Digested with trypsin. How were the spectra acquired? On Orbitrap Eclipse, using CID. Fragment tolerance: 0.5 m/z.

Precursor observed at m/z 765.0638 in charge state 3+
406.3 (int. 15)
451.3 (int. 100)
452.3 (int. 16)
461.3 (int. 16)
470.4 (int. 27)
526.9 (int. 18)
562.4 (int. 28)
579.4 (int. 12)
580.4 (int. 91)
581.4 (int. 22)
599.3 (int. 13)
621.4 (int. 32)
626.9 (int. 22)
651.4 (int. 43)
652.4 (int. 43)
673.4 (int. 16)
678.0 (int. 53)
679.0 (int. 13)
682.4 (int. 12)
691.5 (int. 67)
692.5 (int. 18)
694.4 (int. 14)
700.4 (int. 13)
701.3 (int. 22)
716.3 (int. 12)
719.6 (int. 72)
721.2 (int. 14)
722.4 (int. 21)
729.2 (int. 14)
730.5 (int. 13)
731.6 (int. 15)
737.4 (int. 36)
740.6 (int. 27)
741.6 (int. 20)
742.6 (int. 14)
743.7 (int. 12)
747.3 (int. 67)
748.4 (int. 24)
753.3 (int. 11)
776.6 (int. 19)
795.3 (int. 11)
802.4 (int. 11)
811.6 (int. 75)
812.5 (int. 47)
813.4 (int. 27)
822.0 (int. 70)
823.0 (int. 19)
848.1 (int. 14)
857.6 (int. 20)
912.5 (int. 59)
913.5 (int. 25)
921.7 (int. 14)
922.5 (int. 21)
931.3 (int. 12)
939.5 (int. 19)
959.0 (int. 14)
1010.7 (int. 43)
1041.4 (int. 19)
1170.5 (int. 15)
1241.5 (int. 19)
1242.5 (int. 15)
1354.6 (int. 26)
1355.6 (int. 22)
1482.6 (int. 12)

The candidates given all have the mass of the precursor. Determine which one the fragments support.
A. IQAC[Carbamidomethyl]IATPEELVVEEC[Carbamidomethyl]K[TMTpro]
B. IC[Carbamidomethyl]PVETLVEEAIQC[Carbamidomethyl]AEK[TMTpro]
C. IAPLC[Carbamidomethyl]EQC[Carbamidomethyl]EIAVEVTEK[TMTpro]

IC[Carbamidomethyl]PVETLVEEAIQC[Carbamidomethyl]AEK[TMTpro], listed as B. How many b and y ions does each candidate match? 3 for A, 23 for B and 4 for C.

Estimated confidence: 99%
Assigned peaks: 406.3: y4++; 451.3: y1+; 452.3: y1+ M+1; 470.4: y5++ or b4+; 526.9: y6++; 580.4: y2+; 581.4: y2+ M+1; 599.3: b5+; 621.4: b11++; 626.9: y8++; 651.4: y3+; 678.0: b12++; 682.4: y9-H2O++ or b6-H2O+; 691.5: y9++; 700.4: b6+; 795.3: b7-H2O+; 811.6: y4+; 812.5: y4+ M+1; 822.0: b14++; 848.1: y12++; 857.6: b15++; 912.5: b8+ or y13++; 939.5: y5+; 1010.7: y15++; 1041.4: b9+; 1170.5: b10+; 1241.5: b11+; 1242.5: b11+ M+1; 1354.6: b12+; 1355.6: b12+ M+1; 1482.6: b13+